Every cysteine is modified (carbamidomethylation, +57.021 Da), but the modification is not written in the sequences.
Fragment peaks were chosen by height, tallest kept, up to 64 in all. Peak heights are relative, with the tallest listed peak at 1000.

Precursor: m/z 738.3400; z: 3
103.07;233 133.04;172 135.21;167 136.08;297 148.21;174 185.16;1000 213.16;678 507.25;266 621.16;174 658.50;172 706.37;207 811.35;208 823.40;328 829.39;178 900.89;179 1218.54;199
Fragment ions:
507.25 → y5
829.39 → y8 +QGH
1218.54 → y11 +NFQ
900.89 → y16^2+
213.16 → b2 +VI
185.16 → a2
133.04 → imm. C(cam)
136.08 → imm. Y
Likeliest peptide: VIEAYCTSANFQQGHGSSTR - probable
Bonds covered: 5 of 19 | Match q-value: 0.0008 | Protein: Rho guanine nucleotide exchange factor 6 (ARHGEF6, Q15052) | Residues: 662-681 | Protein's organism: Homo sapiens | Order taken from the database: V1-I2, E3-A4, Y5-A9, N10-Q12, Q13-H15, G16-R20

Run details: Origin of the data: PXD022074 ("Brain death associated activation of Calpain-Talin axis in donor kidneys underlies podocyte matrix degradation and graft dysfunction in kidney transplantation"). Source organism: Homo sapiens. Conditions of this sample: run type: fraction series; material: kidney cortex biopsy, pooled; fraction: gel slice 08. The proteins underwent trypsin digestion. Data were collected on Q Exactive HF.